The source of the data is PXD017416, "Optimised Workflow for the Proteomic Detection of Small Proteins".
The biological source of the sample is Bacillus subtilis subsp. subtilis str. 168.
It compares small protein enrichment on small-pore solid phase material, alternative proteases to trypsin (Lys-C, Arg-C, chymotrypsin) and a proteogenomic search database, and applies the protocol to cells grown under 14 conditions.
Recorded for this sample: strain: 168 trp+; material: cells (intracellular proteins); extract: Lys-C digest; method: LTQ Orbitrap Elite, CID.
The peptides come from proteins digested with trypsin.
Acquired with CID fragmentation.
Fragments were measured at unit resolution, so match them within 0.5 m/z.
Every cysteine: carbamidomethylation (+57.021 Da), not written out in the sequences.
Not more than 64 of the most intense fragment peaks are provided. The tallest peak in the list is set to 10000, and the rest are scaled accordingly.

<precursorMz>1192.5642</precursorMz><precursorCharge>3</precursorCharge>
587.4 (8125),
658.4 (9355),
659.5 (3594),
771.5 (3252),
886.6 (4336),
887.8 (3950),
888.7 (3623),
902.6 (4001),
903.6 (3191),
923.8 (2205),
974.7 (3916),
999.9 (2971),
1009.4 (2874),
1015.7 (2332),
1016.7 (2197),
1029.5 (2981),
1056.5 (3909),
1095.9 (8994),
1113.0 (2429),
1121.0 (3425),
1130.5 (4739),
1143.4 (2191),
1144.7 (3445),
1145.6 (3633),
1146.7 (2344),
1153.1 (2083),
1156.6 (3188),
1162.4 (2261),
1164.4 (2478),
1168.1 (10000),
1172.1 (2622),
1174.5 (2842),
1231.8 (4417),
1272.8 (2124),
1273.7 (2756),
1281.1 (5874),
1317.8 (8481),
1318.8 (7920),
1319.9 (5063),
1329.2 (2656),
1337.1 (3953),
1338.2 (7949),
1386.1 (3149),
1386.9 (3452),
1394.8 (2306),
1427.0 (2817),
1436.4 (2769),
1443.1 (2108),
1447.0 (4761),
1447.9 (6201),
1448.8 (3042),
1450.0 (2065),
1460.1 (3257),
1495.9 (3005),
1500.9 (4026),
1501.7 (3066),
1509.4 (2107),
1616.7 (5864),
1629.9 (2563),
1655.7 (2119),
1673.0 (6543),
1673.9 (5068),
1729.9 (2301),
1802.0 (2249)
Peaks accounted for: 587.4 -> y5; 658.4 -> y6; 771.5 -> y7; 886.6 -> y8; 1015.7 -> y9; 1231.8 -> y11; 1318.8 -> y12; 1447.9 -> y13; 974.7 -> y18^2+; 902.6 -> b8; 1144.7 -> b10; 1500.9 -> b13; 1729.9 -> b15; 1460.1 -> b26^2+; 1616.7 -> b29^2+; 1673.0 -> b30^2+; 1164.4 -> b21-H2O^2+; 659.5 -> y6 isotope; 1319.9 -> y12 isotope; 1448.8 -> y13 isotope; 1501.7 -> b13 isotope
Proposed peptide: MSDLLQDVNQQLDQTANTLESTDQ[Deamidated]DIANQIRG
P(correct): 60%
Alternative assignments: MSDLLQ[Deamidated]DVNQQLDQTANTLESTDQDIANQIRG (10%); MSDLLQDVNQQLDQTAN[Deamidated]TLESTDQDIANQIRG (5%); something unlisted (25%)
The doubt is over which residue is modified.
Neutral mass: 3574.671 Da